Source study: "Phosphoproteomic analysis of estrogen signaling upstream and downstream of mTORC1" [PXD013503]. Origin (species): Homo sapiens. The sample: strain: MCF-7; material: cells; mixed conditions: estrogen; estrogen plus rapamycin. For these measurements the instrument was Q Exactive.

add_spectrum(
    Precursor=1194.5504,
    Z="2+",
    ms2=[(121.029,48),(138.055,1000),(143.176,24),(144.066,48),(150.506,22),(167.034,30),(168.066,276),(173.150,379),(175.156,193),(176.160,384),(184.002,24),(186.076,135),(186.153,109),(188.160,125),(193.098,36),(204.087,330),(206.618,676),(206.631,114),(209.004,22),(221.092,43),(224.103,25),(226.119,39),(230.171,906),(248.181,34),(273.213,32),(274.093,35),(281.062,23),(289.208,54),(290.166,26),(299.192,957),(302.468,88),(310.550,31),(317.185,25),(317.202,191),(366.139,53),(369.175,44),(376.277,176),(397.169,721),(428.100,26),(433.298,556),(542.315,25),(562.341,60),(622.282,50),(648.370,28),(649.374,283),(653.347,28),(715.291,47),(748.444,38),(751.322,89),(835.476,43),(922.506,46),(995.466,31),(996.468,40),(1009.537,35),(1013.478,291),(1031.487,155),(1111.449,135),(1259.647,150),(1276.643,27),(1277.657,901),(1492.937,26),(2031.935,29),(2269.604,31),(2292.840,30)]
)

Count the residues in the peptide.
Residue count: 19.

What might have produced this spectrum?
[TMT6plex]-S[Phospho]PQESTGDPGNSSSVSEGK[TMT6plex]
Estimated confidence: 99%

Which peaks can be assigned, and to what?
376.277 (y1), 433.298 (y2), 562.341 (y3), 649.374 (y4), 748.444 (y5), 835.476 (y6), 922.506 (y7), 1009.537 (y8), 1277.657 (y11), 996.468 (y18 2+), 397.169 (b1), 622.282 (b3), 751.322 (b4), 1111.449 (b8), 1259.647 (y11-H2O), 653.347 (b4-H3PO4), 1013.478 (b8-H3PO4), 369.175 (a1), 230.171 (whole tag)

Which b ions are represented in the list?
b1, b3, b4 and b8.

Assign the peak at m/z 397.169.
You are looking at b1 at m/z 397.169, which corresponds to the first residue (S), charge 1+.